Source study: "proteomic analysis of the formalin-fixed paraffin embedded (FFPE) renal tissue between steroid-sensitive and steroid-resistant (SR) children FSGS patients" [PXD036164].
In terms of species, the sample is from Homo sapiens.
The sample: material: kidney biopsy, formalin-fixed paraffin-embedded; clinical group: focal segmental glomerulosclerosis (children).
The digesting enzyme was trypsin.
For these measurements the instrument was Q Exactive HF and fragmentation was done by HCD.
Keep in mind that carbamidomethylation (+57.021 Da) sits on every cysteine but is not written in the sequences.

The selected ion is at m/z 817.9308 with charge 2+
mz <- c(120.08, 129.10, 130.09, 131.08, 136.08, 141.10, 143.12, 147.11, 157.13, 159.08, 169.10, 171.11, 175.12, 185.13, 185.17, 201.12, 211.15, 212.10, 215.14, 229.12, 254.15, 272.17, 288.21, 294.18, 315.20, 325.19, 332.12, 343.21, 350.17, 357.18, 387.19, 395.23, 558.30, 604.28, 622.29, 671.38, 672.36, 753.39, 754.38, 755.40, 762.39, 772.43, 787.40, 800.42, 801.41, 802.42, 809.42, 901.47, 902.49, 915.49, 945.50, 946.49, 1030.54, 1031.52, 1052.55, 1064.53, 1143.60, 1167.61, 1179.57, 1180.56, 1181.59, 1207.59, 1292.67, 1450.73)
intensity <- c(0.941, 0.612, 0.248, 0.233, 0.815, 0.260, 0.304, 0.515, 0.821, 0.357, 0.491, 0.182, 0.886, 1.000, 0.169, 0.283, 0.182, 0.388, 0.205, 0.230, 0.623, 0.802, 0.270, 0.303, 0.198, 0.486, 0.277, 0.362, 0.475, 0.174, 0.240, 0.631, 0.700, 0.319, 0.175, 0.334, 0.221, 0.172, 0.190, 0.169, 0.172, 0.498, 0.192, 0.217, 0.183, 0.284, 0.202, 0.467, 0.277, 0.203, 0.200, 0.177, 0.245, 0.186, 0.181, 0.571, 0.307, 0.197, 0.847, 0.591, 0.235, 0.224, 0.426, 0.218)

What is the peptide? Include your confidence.
LASALDYETLYTFK - 0.99

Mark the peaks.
{"b(2)": 185.13, "immonium F": 120.08, "y(9)": 1179.57, "a(2)": 157.13, "immonium Y": 136.08, "b(3)": 272.17, "y(4)": 558.30, "y(3)": 395.23, "b(3)-H2O": 254.15, "y(1)-H2O": 129.10, "y(8)": 1064.53, "y(1)": 147.11, "y(6)": 772.43, "b(4)-H2O": 325.19, "y(7)": 901.47, "y(10)": 1292.67, "b(4)": 343.21, "AS internal": 159.08, "y(5)": 671.38, "y(2)": 294.18, "LD-CO internal": 201.12, "y(1)-NH3": 130.09, "SALD internal": 387.19, "AS-CO internal": 131.08, "LD internal": 229.12, "y(12)": 1450.73, "TL internal": 215.14, "parent-NH3++": 809.42, "a(4)": 315.20, "y(6)-NH3": 755.40}